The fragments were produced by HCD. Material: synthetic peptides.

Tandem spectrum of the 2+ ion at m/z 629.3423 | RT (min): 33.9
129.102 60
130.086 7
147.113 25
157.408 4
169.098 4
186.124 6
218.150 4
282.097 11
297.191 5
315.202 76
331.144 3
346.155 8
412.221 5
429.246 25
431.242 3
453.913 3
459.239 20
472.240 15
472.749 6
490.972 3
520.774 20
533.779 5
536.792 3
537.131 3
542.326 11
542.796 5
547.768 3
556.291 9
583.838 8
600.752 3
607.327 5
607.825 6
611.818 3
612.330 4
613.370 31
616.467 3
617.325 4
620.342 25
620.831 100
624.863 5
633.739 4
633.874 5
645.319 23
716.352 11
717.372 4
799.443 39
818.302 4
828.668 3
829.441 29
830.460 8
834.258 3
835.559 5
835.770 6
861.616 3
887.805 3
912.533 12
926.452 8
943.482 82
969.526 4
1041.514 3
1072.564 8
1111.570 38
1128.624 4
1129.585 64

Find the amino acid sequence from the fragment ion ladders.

The 2+ precursor at m/z 629.3423 corresponds to a neutral mass of 1256.670 Da.

Beginning at water plus a proton (19.018), read the y ions from the C-terminus:
y1 147.113: +128.095 = K
y2 218.150: +71.037 = A
y3 315.202: +97.052 = P
y4 429.246: +114.044 = N
y5 542.326: +113.080 = L/I
y6 613.370: +71.044 = A
y7 799.443: +186.073 = W
y8 912.533: +113.090 = L/I
y9 1072.564: +160.031 = C(+57.02)
y10 1129.585: +57.021 = G
MH+ exceeds the last y ion by 128.09, corresponding to K

b ladder (N-terminus first), start = proton (1.007):
b2 186.124: +185.117 = a gap consistent with G + K
b3 346.155: +160.031 = C(+57.02)
b4 459.239: +113.084 = L/I
b5 645.319: +186.080 = W
b6 716.352: +71.033 = A
b7 829.441: +113.089 = L/I
b8 943.482: +114.041 = N
b10 1111.570: +168.088 = a gap consistent with A + P
Delta mass, final b ion to full peptide (MH+ minus water): 128.10 = K

The matching sequence is KGC[Carbamidomethyl]LWALNPAK, which has a calculated mass of 1256.670 Da. Telling L from I takes more than these masses.

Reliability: very high, 99%
Marked peaks: y1-18 129.102, y1-17 130.086, y1 147.113, b2-17 169.098, b2 186.124, y2 218.150, y3-18 297.191, y3 315.202, internal-GC[Carbamidomethyl]L 331.144, b3 346.155, y4-17 412.221, y4 429.246, a4 431.242, b4 459.239, b8^2 472.240, b9^2 520.774, y5 542.326, b10^2 556.291, y6 613.370, a5 617.325, precursor-18^2 620.342, precursor-17^2 620.831, b5 645.319, b6 716.352, y7 799.443, b7 829.441, y8 912.533, b8-17 926.452, b8 943.482, y9 1072.564, b10 1111.570, y10 1129.585